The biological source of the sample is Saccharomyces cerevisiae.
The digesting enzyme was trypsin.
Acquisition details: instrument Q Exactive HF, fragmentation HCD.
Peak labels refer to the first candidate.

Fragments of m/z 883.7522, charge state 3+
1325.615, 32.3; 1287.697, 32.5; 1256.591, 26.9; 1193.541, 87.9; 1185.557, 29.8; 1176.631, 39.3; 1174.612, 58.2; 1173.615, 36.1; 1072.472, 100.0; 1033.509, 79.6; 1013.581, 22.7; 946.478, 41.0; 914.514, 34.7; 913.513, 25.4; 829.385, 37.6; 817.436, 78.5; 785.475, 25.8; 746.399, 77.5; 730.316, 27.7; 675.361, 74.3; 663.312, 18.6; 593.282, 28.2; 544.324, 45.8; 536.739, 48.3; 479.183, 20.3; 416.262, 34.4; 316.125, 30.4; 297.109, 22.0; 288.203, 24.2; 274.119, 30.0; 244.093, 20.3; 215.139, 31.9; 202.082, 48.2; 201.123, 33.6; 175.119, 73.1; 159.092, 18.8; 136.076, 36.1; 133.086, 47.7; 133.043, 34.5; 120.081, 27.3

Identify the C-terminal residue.
Arginine, i.e. R.

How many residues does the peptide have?
Number of residues: 25.

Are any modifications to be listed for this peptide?
Yes, the following: carbamidomethylation on C16.

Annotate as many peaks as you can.
b11 (1072.472); y10 (1193.541); y9 (1033.509); y7 (817.436); y6 (746.399); y5 (675.361); y1 (175.119); b11²⁺ (536.739); y4 (544.324); y8 (946.478); b8 (829.385); Imm-Y (136.076); Imm-C(cam) (133.043); y3 (416.262); internal-SL (201.123); b14-H2O (1325.615); b12 (1185.557); b12²⁺ (593.282); b7 (730.316); b13 (1256.591); y2 (288.203); internal-GAD (244.093); b14-H2O²⁺ (663.312)

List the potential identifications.
AAETHGYVGADIASLC(cam)SEAAMQQIR
Est. probability: 99%

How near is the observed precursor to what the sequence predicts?
Taking 883.7514 as the calculated m/z, the error equals +0.9 ppm.